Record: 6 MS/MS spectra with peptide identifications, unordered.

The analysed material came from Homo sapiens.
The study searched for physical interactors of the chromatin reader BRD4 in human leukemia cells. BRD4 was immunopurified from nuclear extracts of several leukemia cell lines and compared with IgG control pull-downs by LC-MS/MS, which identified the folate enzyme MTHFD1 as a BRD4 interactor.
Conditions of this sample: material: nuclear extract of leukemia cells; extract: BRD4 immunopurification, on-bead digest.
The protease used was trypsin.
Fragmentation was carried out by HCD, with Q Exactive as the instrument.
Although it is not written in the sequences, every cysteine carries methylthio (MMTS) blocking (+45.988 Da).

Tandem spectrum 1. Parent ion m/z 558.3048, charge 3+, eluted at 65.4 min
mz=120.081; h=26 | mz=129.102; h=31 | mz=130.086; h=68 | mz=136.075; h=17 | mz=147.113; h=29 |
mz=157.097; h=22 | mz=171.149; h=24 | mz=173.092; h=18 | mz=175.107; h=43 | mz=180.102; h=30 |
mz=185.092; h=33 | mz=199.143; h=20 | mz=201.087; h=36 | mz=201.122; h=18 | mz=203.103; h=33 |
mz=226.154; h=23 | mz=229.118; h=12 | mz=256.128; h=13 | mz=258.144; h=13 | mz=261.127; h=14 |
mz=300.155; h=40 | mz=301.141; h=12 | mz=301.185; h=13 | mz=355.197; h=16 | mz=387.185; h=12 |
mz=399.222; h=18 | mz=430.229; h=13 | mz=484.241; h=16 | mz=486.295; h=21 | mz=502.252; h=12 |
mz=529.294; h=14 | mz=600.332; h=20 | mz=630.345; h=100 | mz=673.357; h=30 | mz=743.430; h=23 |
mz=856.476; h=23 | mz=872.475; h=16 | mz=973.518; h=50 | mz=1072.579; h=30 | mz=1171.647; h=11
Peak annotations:
y1	147.113
y5	630.345
y6	743.430
y7	872.475
y8	973.518
y9	1072.579
y10	1171.647
b2	203.103
b5	502.252
y1-H2O	129.102
y1-NH3	130.086
y2-H2O	258.144
y3-H2O	387.185
b2-H2O	185.092
b3-H2O	256.128
b5-H2O	484.241
a2	175.107
int VV-CO	171.149
int TA	173.092
int VV	199.143
int AE	201.087
int VT	201.122
int PK	226.154
int EV	229.118
int AEV	300.155
int PKE	355.197
int AEVV	399.222
Sequences that fit:
1. TTAEVVVTEIPKEEK (prob. 99%)

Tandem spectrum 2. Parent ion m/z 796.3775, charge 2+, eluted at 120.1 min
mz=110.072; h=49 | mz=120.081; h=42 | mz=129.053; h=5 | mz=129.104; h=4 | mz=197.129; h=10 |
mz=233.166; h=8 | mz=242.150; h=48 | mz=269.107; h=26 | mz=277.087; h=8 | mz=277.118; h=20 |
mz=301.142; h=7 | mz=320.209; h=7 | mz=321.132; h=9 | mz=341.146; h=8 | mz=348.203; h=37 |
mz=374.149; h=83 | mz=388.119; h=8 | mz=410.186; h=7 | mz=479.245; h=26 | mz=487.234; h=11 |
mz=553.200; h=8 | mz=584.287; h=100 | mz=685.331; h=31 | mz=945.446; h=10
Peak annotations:
y3	374.149
y4	487.234
y5	584.287
y6	685.331
y8	945.446
b3	242.150
int HM	269.107
int EM[Oxidation]	277.087
int FE	277.118
int PLH	348.203
int PLHM	479.245
H immonium	110.072
F immonium	120.081
Sequences that fit:
1. GAIFEEM[Oxidation]LTPLHMS (prob. 90%)

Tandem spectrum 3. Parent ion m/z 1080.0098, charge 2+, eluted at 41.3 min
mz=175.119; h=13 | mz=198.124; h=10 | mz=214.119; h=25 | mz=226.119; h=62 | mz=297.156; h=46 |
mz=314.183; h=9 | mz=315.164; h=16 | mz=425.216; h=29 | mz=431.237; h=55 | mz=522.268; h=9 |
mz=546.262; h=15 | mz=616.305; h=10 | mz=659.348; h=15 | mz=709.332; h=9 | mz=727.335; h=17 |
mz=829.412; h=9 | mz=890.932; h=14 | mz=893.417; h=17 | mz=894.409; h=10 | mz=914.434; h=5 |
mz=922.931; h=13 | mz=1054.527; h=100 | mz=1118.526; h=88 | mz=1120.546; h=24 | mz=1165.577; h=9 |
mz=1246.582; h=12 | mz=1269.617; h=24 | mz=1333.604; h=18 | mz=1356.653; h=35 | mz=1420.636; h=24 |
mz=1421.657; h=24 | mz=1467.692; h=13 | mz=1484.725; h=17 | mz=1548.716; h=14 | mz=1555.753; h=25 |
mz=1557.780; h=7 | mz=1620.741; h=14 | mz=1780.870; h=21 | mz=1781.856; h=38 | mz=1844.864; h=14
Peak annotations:
y1	175.119
y3	431.237
y4	546.262
y5	659.348
y7	893.417
y9	1118.526
y10	1246.582
y11	1333.604
y12	1420.636
y13	1548.716
y16	1844.864
y16 2+	922.931
b3	214.119
b4	315.164
y7-CH4SO	829.412
y9-CH4SO	1054.527
y11-CH4SO	1269.617
y12-CH4SO	1356.653
y14-CH4SO	1555.753
y16-CH4SO 2+	890.932
b4-H2O	297.156
b6-H2O	522.268
b12-H2O	1120.546
int PQ-CO	198.124
int PQ	226.119
int PQAQ	425.216
Sequences that fit:
1. AAATPQAQSSQPQSM[Oxidation]LDQQR (prob. 95%)

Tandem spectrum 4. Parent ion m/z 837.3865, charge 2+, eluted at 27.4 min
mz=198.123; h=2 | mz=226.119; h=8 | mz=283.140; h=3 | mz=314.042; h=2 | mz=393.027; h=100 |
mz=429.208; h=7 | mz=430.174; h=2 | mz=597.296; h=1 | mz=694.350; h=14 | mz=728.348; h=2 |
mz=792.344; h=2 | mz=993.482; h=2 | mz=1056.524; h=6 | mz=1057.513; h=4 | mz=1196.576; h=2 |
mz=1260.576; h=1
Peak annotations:
y4	429.208
y6	597.296
y7	694.350
y10	1056.524
y12	1260.576
y12-CH4SO	1196.576
Sequences that fit:
1. TSPQGM[Oxidation]PQHPPAPQGQ (prob. 90%)

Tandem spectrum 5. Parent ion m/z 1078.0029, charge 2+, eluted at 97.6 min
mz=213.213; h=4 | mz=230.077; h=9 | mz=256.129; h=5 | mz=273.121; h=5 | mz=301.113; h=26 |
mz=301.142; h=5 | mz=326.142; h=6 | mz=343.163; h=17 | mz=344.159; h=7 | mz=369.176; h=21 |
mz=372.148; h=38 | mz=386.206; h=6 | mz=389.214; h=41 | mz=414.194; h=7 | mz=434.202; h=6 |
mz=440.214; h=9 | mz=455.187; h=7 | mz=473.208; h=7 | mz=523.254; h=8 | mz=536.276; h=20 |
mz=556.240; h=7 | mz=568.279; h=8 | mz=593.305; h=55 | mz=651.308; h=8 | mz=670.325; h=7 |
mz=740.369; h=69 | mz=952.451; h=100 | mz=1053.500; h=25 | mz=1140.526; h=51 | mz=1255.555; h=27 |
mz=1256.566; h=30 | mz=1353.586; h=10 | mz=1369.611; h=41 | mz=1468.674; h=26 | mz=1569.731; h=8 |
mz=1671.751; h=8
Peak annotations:
y4	389.214
y5	536.276
y6	593.305
y7	740.369
y9	952.451
y10	1053.500
y11	1140.526
y12	1255.555
y13	1369.611
y14	1468.674
y15	1569.731
b4	343.163
b5	414.194
b7-H2O	568.279
a5	386.206
int NN[Deamidated]	230.077
int GGDA	301.113
y12 iso1	1256.566
Sequences that fit:
1. IGGDAATTVNN[Deamidated]STPDFGFGGQK (prob. 98%)

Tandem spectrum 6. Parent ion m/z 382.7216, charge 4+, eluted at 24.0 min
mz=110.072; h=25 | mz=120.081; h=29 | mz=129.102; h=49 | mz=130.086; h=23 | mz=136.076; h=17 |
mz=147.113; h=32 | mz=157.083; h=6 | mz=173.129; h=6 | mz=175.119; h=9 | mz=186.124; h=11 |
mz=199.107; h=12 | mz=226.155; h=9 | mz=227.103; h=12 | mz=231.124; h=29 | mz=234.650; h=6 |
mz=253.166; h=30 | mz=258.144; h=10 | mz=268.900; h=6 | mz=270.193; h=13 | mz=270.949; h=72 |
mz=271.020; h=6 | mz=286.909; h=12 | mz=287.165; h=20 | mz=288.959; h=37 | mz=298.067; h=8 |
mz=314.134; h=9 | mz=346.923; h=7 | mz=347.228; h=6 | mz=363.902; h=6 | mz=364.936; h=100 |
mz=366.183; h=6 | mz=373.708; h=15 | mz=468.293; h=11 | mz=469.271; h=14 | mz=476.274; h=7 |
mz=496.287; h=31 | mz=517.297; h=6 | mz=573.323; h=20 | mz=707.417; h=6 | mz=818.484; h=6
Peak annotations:
y1	147.113
y3	347.228
y4	476.274
y5	573.323
y5 2+	287.165
b2	270.193
b4	496.287
b7	818.484
y1-H2O	129.102
y1-NH3	130.086
b2-NH3	253.166
b3-H2O 2+	175.119
b8-H2O 2+	469.271
a4	468.293
int PES	314.134
H immonium	110.072
Sequences that fit:
1. LRPEPPKHPESIK (prob. 99%)